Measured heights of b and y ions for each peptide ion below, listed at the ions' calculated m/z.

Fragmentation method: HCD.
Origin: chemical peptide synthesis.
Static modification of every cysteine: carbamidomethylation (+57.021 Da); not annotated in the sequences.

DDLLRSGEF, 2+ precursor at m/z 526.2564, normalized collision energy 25
166.086 86 y(1)
231.061 42 b(2)
295.129 4 y(2)
298.145 2 y(5) 2+
344.145 47 b(3)
352.150 2 y(3)
411.229 30 y(7) 2+
439.182 9 y(4)
443.717 9 b(8) 2+
457.229 6 b(4)
468.743 1 y(8) 2+
595.283 67 y(5)
613.330 27 b(5)
700.362 6 b(6)
708.367 100 y(6)
757.384 12 b(7)
821.452 43 y(7)
886.427 87 b(8)
936.479 2 y(8)

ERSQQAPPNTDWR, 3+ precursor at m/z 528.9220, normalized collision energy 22
315.154 16 b(5) 2+
350.672 30 b(6) 2+
361.198 10 y(2)
394.688 2 y(6) 2+
399.199 9 b(7) 2+
443.214 100 y(7) 2+
478.733 3 y(8) 2+
501.242 3 b(4)
555.270 1 b(10) 2+
577.273 2 y(4)
629.300 14 b(5)
691.316 2 y(5)
700.337 62 b(6)
788.369 25 y(6)
885.421 44 y(7)
956.458 2 y(8)

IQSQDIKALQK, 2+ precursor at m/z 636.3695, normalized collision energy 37
147.113 93 y(1)
242.150 100 b(2)
275.171 23 y(2)
329.182 17 b(3)
388.255 15 y(3)
459.293 60 y(4)
515.798 17 y(9) 2+
587.388 51 y(5)
700.472 40 y(6)
815.499 25 y(7)
884.484 18 b(8)
1030.589 77 y(9)

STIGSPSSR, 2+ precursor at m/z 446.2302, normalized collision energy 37
175.119 52 y(1)
189.087 16 b(2)
223.622 4 y(4) 2+
262.151 4 y(2)
267.138 1 y(5) 2+
349.183 4 y(3)
446.236 28 y(4)
533.268 16 y(5)
590.289 100 y(6)
703.373 34 y(7)